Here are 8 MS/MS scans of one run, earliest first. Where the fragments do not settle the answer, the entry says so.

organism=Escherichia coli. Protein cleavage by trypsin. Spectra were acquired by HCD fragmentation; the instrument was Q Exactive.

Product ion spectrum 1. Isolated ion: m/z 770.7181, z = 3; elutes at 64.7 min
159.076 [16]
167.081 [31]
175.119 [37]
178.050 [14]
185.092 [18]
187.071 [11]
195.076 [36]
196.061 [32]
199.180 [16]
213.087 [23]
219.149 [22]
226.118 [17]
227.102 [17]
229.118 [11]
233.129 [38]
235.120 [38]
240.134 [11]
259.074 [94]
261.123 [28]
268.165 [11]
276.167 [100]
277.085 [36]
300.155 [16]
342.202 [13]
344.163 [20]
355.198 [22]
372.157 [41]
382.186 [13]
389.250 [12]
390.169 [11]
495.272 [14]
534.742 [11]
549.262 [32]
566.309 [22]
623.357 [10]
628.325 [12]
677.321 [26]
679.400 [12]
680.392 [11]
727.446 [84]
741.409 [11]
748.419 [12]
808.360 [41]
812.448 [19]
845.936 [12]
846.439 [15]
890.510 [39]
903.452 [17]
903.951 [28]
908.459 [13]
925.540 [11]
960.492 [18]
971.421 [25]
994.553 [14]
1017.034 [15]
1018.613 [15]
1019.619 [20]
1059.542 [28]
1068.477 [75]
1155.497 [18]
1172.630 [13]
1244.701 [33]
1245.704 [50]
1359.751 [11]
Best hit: FVPHFIALSAASPYMQGTDTR selected as M+1 (confidence 0.99)
Chemical formula: C105H157N27O30S; Bonds covered: 10 of 20
Interpreted peaks:
159.076 [16] [unknown]
167.081 [31] [unknown]
175.119 [37] [y1]
178.050 [14] [unknown]
185.092 [18] [unknown]
187.071 [11] [unknown]
195.076 [36] [unknown]
196.061 [32] [unknown]
199.180 [16] [unknown]
213.087 [23] [unknown]
219.149 [22] [a2]
226.118 [17] [unknown]
227.102 [17] [unknown]
229.118 [11] [unknown]
233.129 [38] [unknown]
235.120 [38] [unknown]
240.134 [11] [unknown]
259.074 [94] [unknown]
261.123 [28] [unknown]
268.165 [11] [unknown]
276.167 [100] [y2]
277.085 [36] [unknown]
300.155 [16] [unknown]
342.202 [13] [unknown]
344.163 [20] [unknown]
355.198 [22] [unknown]
372.157 [41] [unknown]
382.186 [13] [int PHF]
389.250 [12] [unknown]
390.169 [11] [unknown]
495.272 [14] [int PHFI]
534.742 [11] [y9²⁺]
549.262 [32] [y5]
566.309 [22] [int PHFIA]
623.357 [10] [unknown]
628.325 [12] [b5]
677.321 [26] [y6]
679.400 [12] [unknown]
680.392 [11] [unknown]
727.446 [84] [unknown]
741.409 [11] [b6]
748.419 [12] [unknown]
808.360 [41] [y7]
812.448 [19] [b7]
845.936 [12] [unknown]
846.439 [15] [unknown]
890.510 [39] [unknown]
903.452 [17] [unknown]
903.951 [28] [unknown]
908.459 [13] [unknown]
925.540 [11] [unknown]
960.492 [18] [unknown]
971.421 [25] [y8]
994.553 [14] [b9-H2O]
1017.034 [15] [unknown]
1018.613 [15] [unknown]
1019.619 [20] [unknown]
1059.542 [28] [unknown]
1068.477 [75] [y9]
1155.497 [18] [unknown]
1172.630 [13] [unknown]
1244.701 [33] [unknown]
1245.704 [50] [unknown]
1359.751 [11] [unknown]

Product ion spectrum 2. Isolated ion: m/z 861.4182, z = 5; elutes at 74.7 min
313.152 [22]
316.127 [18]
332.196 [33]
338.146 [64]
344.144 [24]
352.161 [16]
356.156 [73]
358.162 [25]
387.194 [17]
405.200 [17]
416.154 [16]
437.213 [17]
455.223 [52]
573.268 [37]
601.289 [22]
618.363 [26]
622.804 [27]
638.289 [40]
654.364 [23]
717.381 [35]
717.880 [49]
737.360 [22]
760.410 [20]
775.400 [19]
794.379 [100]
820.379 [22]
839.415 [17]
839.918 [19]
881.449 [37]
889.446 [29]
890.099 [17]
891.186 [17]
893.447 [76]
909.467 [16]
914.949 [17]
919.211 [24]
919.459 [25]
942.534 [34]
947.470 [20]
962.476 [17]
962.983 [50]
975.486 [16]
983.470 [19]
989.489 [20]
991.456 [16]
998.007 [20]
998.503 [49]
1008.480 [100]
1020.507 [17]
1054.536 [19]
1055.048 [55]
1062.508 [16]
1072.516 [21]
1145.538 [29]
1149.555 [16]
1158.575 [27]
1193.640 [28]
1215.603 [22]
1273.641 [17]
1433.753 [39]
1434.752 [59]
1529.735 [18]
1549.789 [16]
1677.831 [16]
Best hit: GDVDELIAQN[+0.9840]AHRPFFMHGLSHWLGLDVHDVGVYGQDR selected as M+1 (confidence 0.65); alternatively GDVDELIAQ[+0.9840]NAHRPFFMHGLSHWLGLDVHDVGVYGQDR selected as M+1 (confidence 0.15); alternatively GDVDELIAQNAHRPFFMHGLSHWLGLDVHDVGVYGQDR selected as M+2 (confidence 0.10)
Interpreted peaks (top candidate):
313.152 [22] [unknown]
316.127 [18] [unknown]
332.196 [33] [unknown]
338.146 [64] [unknown]
344.144 [24] [int VDE]
352.161 [16] [int DVH]
356.156 [73] [unknown]
358.162 [25] [int DEL]
387.194 [17] [unknown]
405.200 [17] [unknown]
416.154 [16] [unknown]
437.213 [17] [unknown]
455.223 [52] [unknown]
573.268 [37] [y10²⁺]
601.289 [22] [unknown]
618.363 [26] [unknown]
622.804 [27] [y11²⁺]
638.289 [40] [y5]
654.364 [23] [unknown]
717.381 [35] [unknown]
717.880 [49] [unknown]
737.360 [22] [y6]
760.410 [20] [unknown]
775.400 [19] [unknown]
794.379 [100] [y7]
820.379 [22] [unknown]
839.415 [17] [unknown]
839.918 [19] [unknown]
881.449 [37] [unknown]
889.446 [29] [unknown]
890.099 [17] [unknown]
891.186 [17] [unknown]
893.447 [76] [y8]
909.467 [16] [unknown]
914.949 [17] [y16²⁺]
919.211 [24] [unknown]
919.459 [25] [unknown]
942.534 [34] [unknown]
947.470 [20] [unknown]
962.476 [17] [unknown]
962.983 [50] [unknown]
975.486 [16] [unknown]
983.470 [19] [y17²⁺]
989.489 [20] [unknown]
991.456 [16] [y9-NH3]
998.007 [20] [unknown]
998.503 [49] [unknown]
1008.480 [100] [y9]
1020.507 [17] [unknown]
1054.536 [19] [unknown]
1055.048 [55] [unknown]
1062.508 [16] [unknown]
1072.516 [21] [unknown]
1145.538 [29] [y10]
1149.555 [16] [unknown]
1158.575 [27] [unknown]
1193.640 [28] [unknown]
1215.603 [22] [unknown]
1273.641 [17] [unknown]
1433.753 [39] [unknown]
1434.752 [59] [unknown]
1529.735 [18] [y14]
1549.789 [16] [unknown]
1677.831 [16] [unknown]

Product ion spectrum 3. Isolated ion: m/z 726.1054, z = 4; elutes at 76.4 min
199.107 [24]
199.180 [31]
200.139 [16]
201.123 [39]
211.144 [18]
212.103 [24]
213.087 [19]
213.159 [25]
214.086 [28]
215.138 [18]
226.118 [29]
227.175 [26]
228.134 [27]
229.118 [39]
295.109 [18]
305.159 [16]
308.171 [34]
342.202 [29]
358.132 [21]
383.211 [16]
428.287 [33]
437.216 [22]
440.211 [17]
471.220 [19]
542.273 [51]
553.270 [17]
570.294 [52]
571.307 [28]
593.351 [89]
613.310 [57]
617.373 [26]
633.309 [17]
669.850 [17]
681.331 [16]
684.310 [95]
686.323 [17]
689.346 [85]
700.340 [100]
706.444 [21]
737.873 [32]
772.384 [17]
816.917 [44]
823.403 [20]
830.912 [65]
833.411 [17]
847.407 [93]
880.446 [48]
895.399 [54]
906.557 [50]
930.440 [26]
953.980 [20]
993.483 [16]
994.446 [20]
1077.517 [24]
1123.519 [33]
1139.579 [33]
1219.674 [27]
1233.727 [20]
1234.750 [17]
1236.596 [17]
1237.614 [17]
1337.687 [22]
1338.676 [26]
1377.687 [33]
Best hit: LGGAQQHDSVRLDPWVFM[+15.9949]FSAGYRF selected as M+1 (confidence 0.90)
Chemical formula: C133H190N36O36S; Bonds covered: 11 of 24
Interpreted peaks:
199.107 [24] [unknown]
199.180 [31] [unknown]
200.139 [16] [a3]
201.123 [39] [unknown]
211.144 [18] [unknown]
212.103 [24] [unknown]
213.087 [19] [unknown]
213.159 [25] [unknown]
214.086 [28] [unknown]
215.138 [18] [unknown]
226.118 [29] [unknown]
227.175 [26] [unknown]
228.134 [27] [b3]
229.118 [39] [unknown]
295.109 [18] [unknown]
305.159 [16] [y2-NH3]
308.171 [34] [unknown]
342.202 [29] [unknown]
358.132 [21] [unknown]
383.211 [16] [unknown]
428.287 [33] [unknown]
437.216 [22] [unknown]
440.211 [17] [unknown]
471.220 [19] [unknown]
542.273 [51] [y4]
553.270 [17] [unknown]
570.294 [52] [unknown]
571.307 [28] [unknown]
593.351 [89] [unknown]
613.310 [57] [y5]
617.373 [26] [unknown]
633.309 [17] [unknown]
669.850 [17] [unknown]
681.331 [16] [unknown]
684.310 [95] [unknown]
686.323 [17] [unknown]
689.346 [85] [b13²⁺]
700.340 [100] [y6]
706.444 [21] [unknown]
737.873 [32] [b14²⁺]
772.384 [17] [unknown]
816.917 [44] [unknown]
823.403 [20] [unknown]
830.912 [65] [b15²⁺]
833.411 [17] [unknown]
847.407 [93] [y7]
880.446 [48] [b16²⁺]
895.399 [54] [unknown]
906.557 [50] [unknown]
930.440 [26] [y8-CH4SO]
953.980 [20] [b17²⁺]
993.483 [16] [b10]
994.446 [20] [y8]
1077.517 [24] [y9-CH4SO]
1123.519 [33] [unknown]
1139.579 [33] [unknown]
1219.674 [27] [unknown]
1233.727 [20] [unknown]
1234.750 [17] [unknown]
1236.596 [17] [unknown]
1237.614 [17] [unknown]
1337.687 [22] [unknown]
1338.676 [26] [unknown]
1377.687 [33] [b13]

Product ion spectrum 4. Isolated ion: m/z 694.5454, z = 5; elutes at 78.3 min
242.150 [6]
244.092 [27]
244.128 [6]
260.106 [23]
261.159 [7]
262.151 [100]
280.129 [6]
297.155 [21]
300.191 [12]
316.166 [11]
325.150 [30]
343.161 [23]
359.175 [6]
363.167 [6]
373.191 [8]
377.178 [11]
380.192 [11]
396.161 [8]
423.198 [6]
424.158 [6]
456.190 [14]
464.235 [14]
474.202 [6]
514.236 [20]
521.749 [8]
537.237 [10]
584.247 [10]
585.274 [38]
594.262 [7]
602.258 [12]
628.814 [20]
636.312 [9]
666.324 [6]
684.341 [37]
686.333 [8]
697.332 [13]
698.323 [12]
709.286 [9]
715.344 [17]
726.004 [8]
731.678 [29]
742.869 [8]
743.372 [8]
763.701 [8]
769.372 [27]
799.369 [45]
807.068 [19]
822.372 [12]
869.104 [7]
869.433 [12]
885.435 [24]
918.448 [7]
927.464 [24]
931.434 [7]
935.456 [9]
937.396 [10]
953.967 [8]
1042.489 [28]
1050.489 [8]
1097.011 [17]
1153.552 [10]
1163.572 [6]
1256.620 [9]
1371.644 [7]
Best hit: ENVMQLFSVLLGDNHGLDIDTLDKDVAHDSR selected as M+2 (confidence 0.99)
Chemical formula: C148H236N42O52S; Bonds covered: 22 of 30
Interpreted peaks:
242.150 [6] [int QL]
244.092 [27] [b2]
244.128 [6] [int DK]
260.106 [23] [int MQ]
261.159 [7] [int LF]
262.151 [100] [y2]
280.129 [6] [unknown]
297.155 [21] [unknown]
300.191 [12] [int SVL]
316.166 [11] [unknown]
325.150 [30] [b3-H2O]
343.161 [23] [b3]
359.175 [6] [int VMQ]
363.167 [6] [unknown]
373.191 [8] [int MQL]
377.178 [11] [y3]
380.192 [11] [unknown]
396.161 [8] [unknown]
423.198 [6] [int HGLD]
424.158 [6] [int GDNH]
456.190 [14] [b4-H2O]
464.235 [14] [y8²⁺]
474.202 [6] [b4]
514.236 [20] [y4]
521.749 [8] [y9²⁺]
537.237 [10] [unknown]
584.247 [10] [b5-H2O]
585.274 [38] [y5]
594.262 [7] [unknown]
602.258 [12] [b5]
628.814 [20] [y11²⁺]
636.312 [9] [y17³⁺]
666.324 [6] [unknown]
684.341 [37] [y6]
686.333 [8] [y12²⁺]
697.332 [13] [b6-H2O]
698.323 [12] [b6-NH3]
709.286 [9] [unknown]
715.344 [17] [b6]
726.004 [8] [unknown]
731.678 [29] [y20³⁺]
742.869 [8] [y13²⁺]
743.372 [8] [y13²⁺ iso1]
763.701 [8] [unknown]
769.372 [27] [y21³⁺]
799.369 [45] [y7]
807.068 [19] [y22³⁺]
822.372 [12] [unknown]
869.104 [7] [y24³⁺]
869.433 [12] [y24³⁺ iso1]
885.435 [24] [y16²⁺]
918.448 [7] [unknown]
927.464 [24] [y8]
931.434 [7] [b8-H2O]
935.456 [9] [unknown]
937.396 [10] [unknown]
953.967 [8] [y17²⁺]
1042.489 [28] [y9]
1050.489 [8] [unknown]
1097.011 [17] [y20²⁺]
1153.552 [10] [y21²⁺]
1163.572 [6] [unknown]
1256.620 [9] [y11]
1371.644 [7] [y12]

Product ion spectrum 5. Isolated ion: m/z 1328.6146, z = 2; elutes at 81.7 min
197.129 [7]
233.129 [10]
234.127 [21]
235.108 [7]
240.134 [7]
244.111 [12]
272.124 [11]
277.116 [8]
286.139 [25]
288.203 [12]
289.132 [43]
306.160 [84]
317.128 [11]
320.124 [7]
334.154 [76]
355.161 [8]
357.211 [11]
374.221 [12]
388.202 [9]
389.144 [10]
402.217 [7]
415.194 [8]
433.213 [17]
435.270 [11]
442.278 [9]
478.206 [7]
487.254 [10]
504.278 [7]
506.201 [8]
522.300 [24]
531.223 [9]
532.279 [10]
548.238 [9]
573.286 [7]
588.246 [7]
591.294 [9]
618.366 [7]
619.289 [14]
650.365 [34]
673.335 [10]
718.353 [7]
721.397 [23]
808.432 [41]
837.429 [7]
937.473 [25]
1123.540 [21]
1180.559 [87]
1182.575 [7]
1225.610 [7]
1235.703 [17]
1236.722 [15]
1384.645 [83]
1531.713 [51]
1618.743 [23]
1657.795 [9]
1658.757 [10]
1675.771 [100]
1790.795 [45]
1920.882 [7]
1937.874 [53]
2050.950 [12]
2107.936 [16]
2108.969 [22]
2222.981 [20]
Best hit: WFVDGLFDGSFGFGGEESAGASFLR selected as M+1 (confidence 0.99)
Chemical formula: C124H167N29O37; Bonds covered: 18 of 24
Interpreted peaks:
197.129 [7] [unknown]
233.129 [10] [unknown]
234.127 [21] [unknown]
235.108 [7] [int SF]
240.134 [7] [unknown]
244.111 [12] [unknown]
272.124 [11] [int VDG]
277.116 [8] [unknown]
286.139 [25] [int DGL]
288.203 [12] [y2]
289.132 [43] [unknown]
306.160 [84] [a2]
317.128 [11] [unknown]
320.124 [7] [int FDG]
334.154 [76] [b2]
355.161 [8] [unknown]
357.211 [11] [unknown]
374.221 [12] [unknown]
388.202 [9] [unknown]
389.144 [10] [unknown]
402.217 [7] [unknown]
415.194 [8] [unknown]
433.213 [17] [unknown]
435.270 [11] [y3]
442.278 [9] [unknown]
478.206 [7] [unknown]
487.254 [10] [unknown]
504.278 [7] [unknown]
506.201 [8] [unknown]
522.300 [24] [y4]
531.223 [9] [unknown]
532.279 [10] [unknown]
548.238 [9] [unknown]
573.286 [7] [unknown]
588.246 [7] [unknown]
591.294 [9] [unknown]
618.366 [7] [unknown]
619.289 [14] [unknown]
650.365 [34] [y6]
673.335 [10] [unknown]
718.353 [7] [b6]
721.397 [23] [y7]
808.432 [41] [y8]
837.429 [7] [unknown]
937.473 [25] [y9]
1123.540 [21] [y11]
1180.559 [87] [y12]
1182.575 [7] [unknown]
1225.610 [7] [unknown]
1235.703 [17] [unknown]
1236.722 [15] [unknown]
1384.645 [83] [y14]
1531.713 [51] [y15]
1618.743 [23] [y16]
1657.795 [9] [unknown]
1658.757 [10] [y17-NH3]
1675.771 [100] [y17]
1790.795 [45] [y18]
1920.882 [7] [unknown]
1937.874 [53] [y19]
2050.950 [12] [y20]
2107.936 [16] [unknown]
2108.969 [22] [unknown]
2222.981 [20] [y22]

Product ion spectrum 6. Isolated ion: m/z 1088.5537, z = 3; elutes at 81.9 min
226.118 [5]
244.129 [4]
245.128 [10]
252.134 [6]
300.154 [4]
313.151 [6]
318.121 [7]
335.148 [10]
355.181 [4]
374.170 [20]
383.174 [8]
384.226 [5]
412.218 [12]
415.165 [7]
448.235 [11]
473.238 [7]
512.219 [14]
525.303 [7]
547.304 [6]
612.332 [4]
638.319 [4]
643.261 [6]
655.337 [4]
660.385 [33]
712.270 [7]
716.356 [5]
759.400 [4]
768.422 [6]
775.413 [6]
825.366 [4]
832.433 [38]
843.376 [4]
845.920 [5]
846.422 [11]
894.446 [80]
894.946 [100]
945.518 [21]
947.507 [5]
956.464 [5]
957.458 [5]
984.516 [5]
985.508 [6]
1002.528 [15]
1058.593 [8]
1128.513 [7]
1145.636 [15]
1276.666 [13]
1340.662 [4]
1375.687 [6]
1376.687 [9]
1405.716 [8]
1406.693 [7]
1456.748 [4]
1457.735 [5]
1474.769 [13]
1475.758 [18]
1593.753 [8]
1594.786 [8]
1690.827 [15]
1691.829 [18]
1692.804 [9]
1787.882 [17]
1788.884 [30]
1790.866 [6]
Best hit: DKPTNVLSFPFEVPPGMEMSLLGDLVIC[+57.0215]R selected as M+2 (confidence 0.99)
Chemical formula: C146H233N35O43S3; Bonds covered: 18 of 28
Interpreted peaks:
226.118 [5] [b2-H2O]
244.129 [4] [b2]
245.128 [10] [int FP]
252.134 [6] [int PPG]
300.154 [4] [unknown]
313.151 [6] [int PTN]
318.121 [7] [y2-NH3]
335.148 [10] [y2]
355.181 [4] [unknown]
374.170 [20] [int PFE]
383.174 [8] [int PPGM]
384.226 [5] [unknown]
412.218 [12] [int PTNV]
415.165 [7] [int PGME]
448.235 [11] [y3]
473.238 [7] [int PFEV]
512.219 [14] [int PPGME]
525.303 [7] [int PTNVL]
547.304 [6] [y4]
612.332 [4] [int PTNVLS]
638.319 [4] [b6-NH3]
643.261 [6] [int PPGMEM]
655.337 [4] [b6]
660.385 [33] [y5]
712.270 [7] [unknown]
716.356 [5] [unknown]
759.400 [4] [unknown]
768.422 [6] [b7]
775.413 [6] [y6]
825.366 [4] [unknown]
832.433 [38] [y7]
843.376 [4] [unknown]
845.920 [5] [y15²⁺]
846.422 [11] [y15²⁺ iso1]
894.446 [80] [y16²⁺]
894.946 [100] [y16²⁺ iso1]
945.518 [21] [y8]
947.507 [5] [unknown]
956.464 [5] [unknown]
957.458 [5] [unknown]
984.516 [5] [b9-H2O]
985.508 [6] [b9-NH3]
1002.528 [15] [b9]
1058.593 [8] [y9]
1128.513 [7] [unknown]
1145.636 [15] [y10]
1276.666 [13] [y11]
1340.662 [4] [unknown]
1375.687 [6] [b12]
1376.687 [9] [b12 iso1]
1405.716 [8] [y12]
1406.693 [7] [unknown]
1456.748 [4] [b13-H2O]
1457.735 [5] [b13-NH3]
1474.769 [13] [b13]
1475.758 [18] [unknown]
1593.753 [8] [unknown]
1594.786 [8] [unknown]
1690.827 [15] [y15]
1691.829 [18] [y15 iso1]
1692.804 [9] [unknown]
1787.882 [17] [y16]
1788.884 [30] [y16 iso1]
1790.866 [6] [unknown]

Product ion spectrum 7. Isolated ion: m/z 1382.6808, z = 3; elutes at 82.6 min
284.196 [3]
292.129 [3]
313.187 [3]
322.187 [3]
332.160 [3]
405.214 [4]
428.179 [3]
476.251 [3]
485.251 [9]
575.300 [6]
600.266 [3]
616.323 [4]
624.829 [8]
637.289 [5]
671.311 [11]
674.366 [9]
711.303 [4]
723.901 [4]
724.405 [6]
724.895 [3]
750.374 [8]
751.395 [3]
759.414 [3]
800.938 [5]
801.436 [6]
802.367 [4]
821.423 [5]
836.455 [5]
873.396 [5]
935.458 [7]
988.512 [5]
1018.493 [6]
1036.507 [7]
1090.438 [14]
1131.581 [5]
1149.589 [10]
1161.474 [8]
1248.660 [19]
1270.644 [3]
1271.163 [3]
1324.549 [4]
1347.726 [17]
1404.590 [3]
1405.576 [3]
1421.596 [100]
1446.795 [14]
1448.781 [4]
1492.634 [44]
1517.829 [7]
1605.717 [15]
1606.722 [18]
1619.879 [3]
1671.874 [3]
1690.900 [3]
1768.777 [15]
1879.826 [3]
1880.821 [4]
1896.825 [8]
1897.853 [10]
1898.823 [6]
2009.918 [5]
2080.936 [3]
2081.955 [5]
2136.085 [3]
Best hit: LEEHGALANTIVVVATASESAALQYLAPYAGC[+57.0215]AMGEYFR selected as M+2 (confidence 0.99)
Chemical formula: C184H283N47O58S2; Bonds covered: 24 of 38
Interpreted peaks:
284.196 [3] [unknown]
292.129 [3] [int QY]
313.187 [3] [int ALQ]
322.187 [3] [y2]
332.160 [3] [int APY]
405.214 [4] [int LQY]
428.179 [3] [unknown]
476.251 [3] [int ALQY]
485.251 [9] [y3]
575.300 [6] [b11²⁺]
600.266 [3] [unknown]
616.323 [4] [b12-NH3²⁺]
624.829 [8] [b12²⁺]
637.289 [5] [b6]
671.311 [11] [y5]
674.366 [9] [b13²⁺]
711.303 [4] [y12²⁺]
723.901 [4] [b14²⁺]
724.405 [6] [b14²⁺ iso1]
724.895 [3] [unknown]
750.374 [8] [b7]
751.395 [3] [unknown]
759.414 [3] [b15²⁺]
800.938 [5] [b16-H2O²⁺]
801.436 [6] [b16-NH3²⁺]
802.367 [4] [unknown]
821.423 [5] [b8]
836.455 [5] [b17-H2O²⁺]
873.396 [5] [y7]
935.458 [7] [b9]
988.512 [5] [b20-NH3²⁺]
1018.493 [6] [b10-H2O]
1036.507 [7] [b10]
1090.438 [14] [y9]
1131.581 [5] [b11-H2O]
1149.589 [10] [b11]
1161.474 [8] [y10]
1248.660 [19] [b12]
1270.644 [3] [unknown]
1271.163 [3] [unknown]
1324.549 [4] [y11]
1347.726 [17] [b13]
1404.590 [3] [unknown]
1405.576 [3] [unknown]
1421.596 [100] [y12]
1446.795 [14] [b14]
1448.781 [4] [unknown]
1492.634 [44] [y13]
1517.829 [7] [b15]
1605.717 [15] [y14]
1606.722 [18] [y14 iso1]
1619.879 [3] [unknown]
1671.874 [3] [unknown]
1690.900 [3] [unknown]
1768.777 [15] [y15]
1879.826 [3] [y16-NH3]
1880.821 [4] [y16-NH3 iso1]
1896.825 [8] [y16]
1897.853 [10] [unknown]
1898.823 [6] [unknown]
2009.918 [5] [y17]
2080.936 [3] [y18]
2081.955 [5] [y18 iso1]
2136.085 [3] [unknown]

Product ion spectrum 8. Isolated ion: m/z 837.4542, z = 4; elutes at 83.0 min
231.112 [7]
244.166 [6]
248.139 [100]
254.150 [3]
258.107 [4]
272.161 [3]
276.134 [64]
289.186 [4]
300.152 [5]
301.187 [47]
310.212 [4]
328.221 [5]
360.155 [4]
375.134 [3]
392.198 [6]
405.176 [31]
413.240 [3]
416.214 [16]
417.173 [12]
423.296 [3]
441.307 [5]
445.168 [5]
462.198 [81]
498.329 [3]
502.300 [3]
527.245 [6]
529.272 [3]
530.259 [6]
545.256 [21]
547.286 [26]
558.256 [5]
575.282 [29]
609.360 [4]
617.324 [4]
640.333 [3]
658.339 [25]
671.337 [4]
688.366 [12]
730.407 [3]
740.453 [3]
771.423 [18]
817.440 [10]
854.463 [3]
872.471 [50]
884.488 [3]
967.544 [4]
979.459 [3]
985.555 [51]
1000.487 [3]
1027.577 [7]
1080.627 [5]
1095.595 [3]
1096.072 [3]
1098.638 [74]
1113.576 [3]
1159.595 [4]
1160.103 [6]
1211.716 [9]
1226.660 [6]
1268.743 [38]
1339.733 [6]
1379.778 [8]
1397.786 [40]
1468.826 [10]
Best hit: MDQAGIIRDLLIWLEGHLDQPLSLDNVAAK selected as M+2 (confidence 0.90)
Chemical formula: C149H242N40O45S; Bonds covered: 12 of 29
Interpreted peaks:
231.112 [7] [unknown]
244.166 [6] [unknown]
248.139 [100] [unknown]
254.150 [3] [unknown]
258.107 [4] [unknown]
272.161 [3] [y3-NH3]
276.134 [64] [unknown]
289.186 [4] [y3]
300.152 [5] [unknown]
301.187 [47] [unknown]
310.212 [4] [unknown]
328.221 [5] [unknown]
360.155 [4] [unknown]
375.134 [3] [b3]
392.198 [6] [unknown]
405.176 [31] [unknown]
413.240 [3] [unknown]
416.214 [16] [unknown]
417.173 [12] [unknown]
423.296 [3] [unknown]
441.307 [5] [unknown]
445.168 [5] [unknown]
462.198 [81] [unknown]
498.329 [3] [unknown]
502.300 [3] [y5]
527.245 [6] [unknown]
529.272 [3] [unknown]
530.259 [6] [unknown]
545.256 [21] [unknown]
547.286 [26] [unknown]
558.256 [5] [unknown]
575.282 [29] [unknown]
609.360 [4] [unknown]
617.324 [4] [y6]
640.333 [3] [unknown]
658.339 [25] [unknown]
671.337 [4] [unknown]
688.366 [12] [unknown]
730.407 [3] [y7]
740.453 [3] [unknown]
771.423 [18] [unknown]
817.440 [10] [y8]
854.463 [3] [unknown]
872.471 [50] [b23³⁺]
884.488 [3] [b15²⁺]
967.544 [4] [unknown]
979.459 [3] [unknown]
985.555 [51] [unknown]
1000.487 [3] [b9]
1027.577 [7] [y10]
1080.627 [5] [unknown]
1095.595 [3] [unknown]
1096.072 [3] [unknown]
1098.638 [74] [unknown]
1113.576 [3] [b10]
1159.595 [4] [b20²⁺]
1160.103 [6] [b20²⁺ iso1]
1211.716 [9] [unknown]
1226.660 [6] [b11]
1268.743 [38] [unknown]
1339.733 [6] [b12]
1379.778 [8] [unknown]
1397.786 [40] [unknown]
1468.826 [10] [unknown]